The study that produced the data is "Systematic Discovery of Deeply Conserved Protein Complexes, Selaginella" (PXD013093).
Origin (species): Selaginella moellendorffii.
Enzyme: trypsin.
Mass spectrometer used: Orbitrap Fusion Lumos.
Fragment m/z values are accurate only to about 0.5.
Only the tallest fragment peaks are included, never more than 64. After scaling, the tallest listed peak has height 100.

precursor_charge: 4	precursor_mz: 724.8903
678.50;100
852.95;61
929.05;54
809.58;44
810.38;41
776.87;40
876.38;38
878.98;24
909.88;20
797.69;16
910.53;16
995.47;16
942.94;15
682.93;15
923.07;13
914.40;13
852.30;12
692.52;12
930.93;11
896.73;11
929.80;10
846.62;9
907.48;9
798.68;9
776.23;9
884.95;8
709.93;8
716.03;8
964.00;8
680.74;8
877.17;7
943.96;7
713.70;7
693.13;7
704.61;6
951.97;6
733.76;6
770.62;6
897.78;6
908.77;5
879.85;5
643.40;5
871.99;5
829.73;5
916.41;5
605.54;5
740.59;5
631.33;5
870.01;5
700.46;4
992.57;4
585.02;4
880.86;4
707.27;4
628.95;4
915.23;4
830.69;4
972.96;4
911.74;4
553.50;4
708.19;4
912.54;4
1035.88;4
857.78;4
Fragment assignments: 700.46: b7; 740.59: y6; 797.69: y7; 798.68: y7 13C; 809.58: y24^3; 884.95: b27^3; 896.73: y8; 897.78: y8 13C; 909.88: y27^3; 914.40: y18^2; 942.94: b20-H2O^2
Top hit: IGTAEVESALVAHPLAAEAAVVGIDHEVK (secure, 99%)
Calculated monoisotopic mass: 2895.5342 Da
Neutral mass: 2895.532 Da
Order not shown by the fragments: I1-G2, T3-E5, V6-E7, S8-V11, A12-V21, I24-E27, V28-K29